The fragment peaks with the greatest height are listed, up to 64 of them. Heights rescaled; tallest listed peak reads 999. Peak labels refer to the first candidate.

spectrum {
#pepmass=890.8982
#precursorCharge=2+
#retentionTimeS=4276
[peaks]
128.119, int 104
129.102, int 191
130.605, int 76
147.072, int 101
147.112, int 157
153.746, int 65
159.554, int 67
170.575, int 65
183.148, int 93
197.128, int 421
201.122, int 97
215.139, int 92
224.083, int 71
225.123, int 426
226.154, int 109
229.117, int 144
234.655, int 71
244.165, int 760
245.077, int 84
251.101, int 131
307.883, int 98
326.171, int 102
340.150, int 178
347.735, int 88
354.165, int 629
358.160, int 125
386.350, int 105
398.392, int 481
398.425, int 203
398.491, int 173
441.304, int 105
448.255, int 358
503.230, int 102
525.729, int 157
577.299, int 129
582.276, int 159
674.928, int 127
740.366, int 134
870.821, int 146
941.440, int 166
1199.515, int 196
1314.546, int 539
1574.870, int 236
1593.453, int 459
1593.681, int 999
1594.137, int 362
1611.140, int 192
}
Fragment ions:
m/z 147.112: y(1)
m/z 244.165: y(2)
m/z 448.255: y(4)
m/z 577.299: y(5)
m/z 740.366: y(6)
m/z 941.440: y(8)
m/z 1199.515: y(10)
m/z 1314.546: y(11)
m/z 225.123: b(2)
m/z 354.165: b(3)
m/z 582.276: b(5)
m/z 129.102: y(1)-H2O
m/z 226.154: y(2)-H2O
m/z 197.128: a(2)
m/z 326.171: a(3)
m/z 201.122: int(LD-CO)
m/z 229.117: int(LD)
m/z 245.077: int(DE)
m/z 251.101: int(SY)
m/z 340.150: int(ELD-H2O)
m/z 358.160: int(ELD)
What it could be:
#1 (pyro)-QLELDEENSYEGFPK - 99%
Modifications: cyclisation to pyroglutamate on the N-terminus; Chemical formula: C79H113N17O30; Calculated monoisotopic mass: 1779.7839 Da; Precursor error: -1.2 ppm; Cleavages seen: 10 of 14; Protein: Calpain catalytic domain-containing protein (A0A5K4F2L7); Position in protein: 604-618; Species: Schistosoma mansoni; Measured neutral mass: 1779.782 Da; Order not fixed by the main ion series: Q1-L2, N8-S9, G12-F13

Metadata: The sample comes from Schistosoma mansoni. Conditions of this sample: material: esophageal fragment of adult worm; time: adult, 45 days after mouse infection. Cleavage enzyme: trypsin. The spectra were recorded on Q Exactive HF.